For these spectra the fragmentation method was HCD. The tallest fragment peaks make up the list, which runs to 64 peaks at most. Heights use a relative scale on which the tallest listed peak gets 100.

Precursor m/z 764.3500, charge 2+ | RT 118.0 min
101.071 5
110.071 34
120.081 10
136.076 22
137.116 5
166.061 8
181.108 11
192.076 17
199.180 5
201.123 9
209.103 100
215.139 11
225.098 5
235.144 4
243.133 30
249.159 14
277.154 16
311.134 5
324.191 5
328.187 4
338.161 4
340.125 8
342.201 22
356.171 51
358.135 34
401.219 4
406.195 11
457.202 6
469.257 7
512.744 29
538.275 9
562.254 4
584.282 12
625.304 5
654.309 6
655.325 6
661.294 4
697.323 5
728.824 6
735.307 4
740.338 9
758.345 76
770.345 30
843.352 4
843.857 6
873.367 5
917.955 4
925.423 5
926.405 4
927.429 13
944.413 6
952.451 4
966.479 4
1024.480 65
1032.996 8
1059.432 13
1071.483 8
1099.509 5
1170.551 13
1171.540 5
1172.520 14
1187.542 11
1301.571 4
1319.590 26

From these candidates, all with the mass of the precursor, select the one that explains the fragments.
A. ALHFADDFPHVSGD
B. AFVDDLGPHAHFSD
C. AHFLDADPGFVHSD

Result: C, AHFLDADPGFVHSD. Count of matched b and y ions: 7 for A, 3 for B and 19 for C.

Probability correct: 99%
Peak annotations: 110.071 is immonium H, 120.081 is immonium F, 181.108 is a2, 209.103 is b2, 225.098 is int(HS), 338.161 is b3-H2O, 340.125 is y3-H2O, 356.171 is b3, 358.135 is y3, 401.219 is int(PGFV), 457.202 is y4, 469.257 is b4, 538.275 is int(PGFVH), 584.282 is b5, 625.304 is int(PGFVHS), 654.309 is b12^2, 655.325 is b6, 661.294 is y6, 728.824 is y13^2, 740.338 is y7-H2O, 758.345 is y7, 770.345 is b7, 873.367 is y8, 926.405 is y9-H2O, 944.413 is y9, 1059.432 is y10, 1071.483 is b10, 1170.551 is b11, 1172.520 is y11, 1301.571 is y12-H2O, 1319.590 is y12